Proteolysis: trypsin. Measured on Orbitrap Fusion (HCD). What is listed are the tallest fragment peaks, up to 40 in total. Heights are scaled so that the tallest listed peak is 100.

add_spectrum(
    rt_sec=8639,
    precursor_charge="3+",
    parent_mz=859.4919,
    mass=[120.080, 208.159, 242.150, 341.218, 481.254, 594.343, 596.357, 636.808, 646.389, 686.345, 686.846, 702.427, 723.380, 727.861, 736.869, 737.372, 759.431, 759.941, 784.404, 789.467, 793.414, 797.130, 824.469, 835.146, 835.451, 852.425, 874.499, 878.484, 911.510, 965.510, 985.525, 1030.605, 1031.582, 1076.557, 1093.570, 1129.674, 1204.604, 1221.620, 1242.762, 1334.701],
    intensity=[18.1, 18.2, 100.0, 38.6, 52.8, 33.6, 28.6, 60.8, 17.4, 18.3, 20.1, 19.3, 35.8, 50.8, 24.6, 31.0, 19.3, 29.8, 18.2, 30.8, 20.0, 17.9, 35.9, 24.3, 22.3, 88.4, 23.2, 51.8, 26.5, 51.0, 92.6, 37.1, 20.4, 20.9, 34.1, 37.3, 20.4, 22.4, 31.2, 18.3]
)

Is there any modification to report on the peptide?
Yes; a SILAC label on K7 and a SILAC label on K23.

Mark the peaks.
y2 +GK(+4): 208.16
y5 +GSE: 481.25
y6 +L: 594.34
y7 +E: 723.38
y8 +E: 852.43
y9 +I: 965.51
y10 +Q: 1093.57
y11 +Q: 1221.62
y12 +L: 1334.70
b2 +IQ: 242.15
b3 +V: 341.22
b9: 1030.61
b10 +V: 1129.67
b11 +L: 1242.76
y11-NH3: 1204.60

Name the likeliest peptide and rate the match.
IQVLTDK(+4)IDVLLQQIEELGSEGK(+4), probability 99%

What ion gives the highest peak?
Peak at m/z 242.150, assigned b2: the first 2 residues (IQ), charge 1+.

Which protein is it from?
Luc7-like protein 3 (LUC7L3, O95232), residues 129 to 151.

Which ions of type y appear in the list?
y2, y5, y6, y7, y8, y9, y10, y11 and y12.

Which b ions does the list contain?
b2, b3, b9, b10 and b11.